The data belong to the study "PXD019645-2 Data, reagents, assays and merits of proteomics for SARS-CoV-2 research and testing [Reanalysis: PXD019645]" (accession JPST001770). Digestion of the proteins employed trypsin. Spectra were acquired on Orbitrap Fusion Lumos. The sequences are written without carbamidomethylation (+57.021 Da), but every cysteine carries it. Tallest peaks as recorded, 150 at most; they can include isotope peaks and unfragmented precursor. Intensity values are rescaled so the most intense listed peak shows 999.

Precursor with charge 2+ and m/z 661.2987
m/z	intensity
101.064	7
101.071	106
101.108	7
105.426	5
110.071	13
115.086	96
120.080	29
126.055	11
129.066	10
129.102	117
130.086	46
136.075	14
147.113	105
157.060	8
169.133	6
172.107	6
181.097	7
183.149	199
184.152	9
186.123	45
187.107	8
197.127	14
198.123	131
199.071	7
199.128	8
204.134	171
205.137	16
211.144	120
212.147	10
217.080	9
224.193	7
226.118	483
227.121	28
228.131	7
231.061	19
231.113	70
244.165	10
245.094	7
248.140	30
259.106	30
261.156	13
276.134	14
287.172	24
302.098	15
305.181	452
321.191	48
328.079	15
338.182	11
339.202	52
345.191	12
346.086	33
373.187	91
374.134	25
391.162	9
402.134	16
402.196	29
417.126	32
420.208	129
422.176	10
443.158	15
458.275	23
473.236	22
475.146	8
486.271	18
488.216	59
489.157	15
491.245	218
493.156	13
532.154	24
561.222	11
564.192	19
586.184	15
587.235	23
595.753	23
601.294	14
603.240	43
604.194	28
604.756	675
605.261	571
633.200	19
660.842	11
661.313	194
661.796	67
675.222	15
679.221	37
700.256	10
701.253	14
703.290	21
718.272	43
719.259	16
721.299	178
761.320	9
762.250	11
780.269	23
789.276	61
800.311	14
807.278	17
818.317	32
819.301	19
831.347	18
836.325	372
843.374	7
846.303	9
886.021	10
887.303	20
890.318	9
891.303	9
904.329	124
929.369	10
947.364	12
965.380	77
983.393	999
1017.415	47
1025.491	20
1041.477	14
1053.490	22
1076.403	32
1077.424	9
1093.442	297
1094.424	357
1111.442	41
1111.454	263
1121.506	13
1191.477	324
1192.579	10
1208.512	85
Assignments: 147.11 y1+ | 204.13 y2+ | 305.18 y3+ | 420.21 y4+ | 491.25 y5+ | 721.30 y7+ | 836.33 y8+ | 983.39 y9+ | 1111.45 y10+ | 1208.51 y11+ | 604.76 y11++ | 211.14 b2+ | 339.20 b3+ | 486.27 b4+ | 601.29 b5+ | 831.35 b7+ | 1017.42 b9+ | 129.10 y1-H2O+ | 130.09 y1-NH3+ | 186.12 y2-H2O+ | 187.11 y2-NH3+ | 287.17 y3-H2O+ | 402.20 y4-H2O+ | 473.24 y5-H2O+ | 703.29 y7-H2O+ | 818.32 y8-H2O+ | 819.30 y8-NH3+ | 965.38 y9-H2O+ | 1093.44 y10-H2O+ | 1094.42 y10-NH3+ | 1191.48 y11-NH3+ | 595.75 y11-H2O++ | 321.19 b3-H2O+ | 183.15 a2+ | 458.28 a4+ | 198.12 internal PQ-CO | 199.07 internal DT-H2O | 217.08 internal DT | 226.12 internal PQ | 231.06 internal DD | 248.14 internal QF-CO | 276.13 internal QF | 302.10 internal DDA | 346.09 internal DDD | 373.19 internal PQF | 391.16 internal QFD | 417.13 internal DDDA | 488.22 internal PQFD | 493.16 internal FDDD | 603.24 internal PQFDD | 718.27 internal PQFDDD | 101.07 imm(Q) | 101.11 imm(K) | 120.08 imm(F) | 184.15 a2+ isotope | 199.13 internal PQ-CO isotope | 205.14 y2+ isotope | 212.15 b2+ isotope | 227.12 internal PQ isotope | 605.26 y11++ isotope
Peptide matches:
* LPQFDDDADTGK (confidence 0.99)
Monoisotopic mass: 1320.5834 Da
Explained intensity: 83%
Bond coverage: 10 of 11
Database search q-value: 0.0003
Precursor neutral mass: 1320.583 Da
Order not fixed by the main ion series: none